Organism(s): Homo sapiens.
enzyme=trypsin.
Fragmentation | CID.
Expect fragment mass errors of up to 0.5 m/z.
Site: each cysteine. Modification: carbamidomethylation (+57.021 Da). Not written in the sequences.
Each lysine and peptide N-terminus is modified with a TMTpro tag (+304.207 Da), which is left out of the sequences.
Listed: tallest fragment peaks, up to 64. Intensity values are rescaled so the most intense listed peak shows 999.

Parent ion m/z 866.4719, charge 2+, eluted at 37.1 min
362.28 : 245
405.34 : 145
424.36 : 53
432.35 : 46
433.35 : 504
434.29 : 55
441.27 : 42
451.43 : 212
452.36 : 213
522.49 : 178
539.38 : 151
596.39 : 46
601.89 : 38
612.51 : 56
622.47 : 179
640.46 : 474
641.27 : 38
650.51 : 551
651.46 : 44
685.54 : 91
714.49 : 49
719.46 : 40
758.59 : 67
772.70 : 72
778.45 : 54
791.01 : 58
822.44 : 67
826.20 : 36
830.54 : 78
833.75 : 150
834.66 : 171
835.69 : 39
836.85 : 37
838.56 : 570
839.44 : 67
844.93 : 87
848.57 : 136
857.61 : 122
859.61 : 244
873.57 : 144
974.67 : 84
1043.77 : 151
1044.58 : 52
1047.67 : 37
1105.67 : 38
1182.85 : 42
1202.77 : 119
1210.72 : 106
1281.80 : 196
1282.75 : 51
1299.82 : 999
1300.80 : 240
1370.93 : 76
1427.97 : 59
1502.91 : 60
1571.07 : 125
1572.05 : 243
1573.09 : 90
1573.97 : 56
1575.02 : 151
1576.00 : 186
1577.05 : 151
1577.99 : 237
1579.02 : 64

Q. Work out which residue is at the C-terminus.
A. That is lysine (K).

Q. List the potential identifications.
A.
* GAPPMDSSYAK, probability 99%

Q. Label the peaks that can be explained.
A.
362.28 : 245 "b1"
405.34 : 145 "a2"
424.36 : 53 "none"
432.35 : 46 "none"
433.35 : 504 "b2"
434.29 : 55 "b2 isotope"
441.27 : 42 "none"
451.43 : 212 "y1"
452.36 : 213 "none"
522.49 : 178 "y2"
539.38 : 151 "none"
596.39 : 46 "none"
601.89 : 38 "y8^2+"
612.51 : 56 "none"
622.47 : 179 "none"
640.46 : 474 "none"
641.27 : 38 "none"
650.51 : 551 "y9^2+"
651.46 : 44 "none"
685.54 : 91 "y3"
714.49 : 49 "none"
719.46 : 40 "none"
758.59 : 67 "b5"
772.70 : 72 "y4"
778.45 : 54 "none"
791.01 : 58 "none"
822.44 : 67 "none"
826.20 : 36 "none"
830.54 : 78 "none"
833.75 : 150 "none"
834.66 : 171 "none"
835.69 : 39 "none"
836.85 : 37 "none"
838.56 : 570 "none"
839.44 : 67 "none"
844.93 : 87 "none"
848.57 : 136 "none"
857.61 : 122 "p-18^2+"
859.61 : 244 "y5"
873.57 : 144 "b6"
974.67 : 84 "y6"
1043.77 : 151 "none"
1044.58 : 52 "none"
1047.67 : 37 "b8"
1105.67 : 38 "y7"
1182.85 : 42 "none"
1202.77 : 119 "y8"
1210.72 : 106 "b9"
1281.80 : 196 "b10 or y9-18"
1282.75 : 51 "none"
1299.82 : 999 "y9"
1300.80 : 240 "y9 isotope"
1370.93 : 76 "y10"
1427.97 : 59 "none"
1502.91 : 60 "none"
1571.07 : 125 "none"
1572.05 : 243 "none"
1573.09 : 90 "none"
1573.97 : 56 "none"
1575.02 : 151 "none"
1576.00 : 186 "none"
1577.05 : 151 "none"
1577.99 : 237 "none"
1579.02 : 64 "none"

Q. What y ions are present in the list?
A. y1, y2, y3, y4, y5, y6, y7, y8, y9 and y10.

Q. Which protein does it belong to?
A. Myocardin-related transcription factor A (MRTFA, Q969V6), residues 251 to 261.

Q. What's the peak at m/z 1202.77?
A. The peak at m/z 1202.77 comes from y8, that is, the last 8 residues (PMDSSYAK), charge 1+.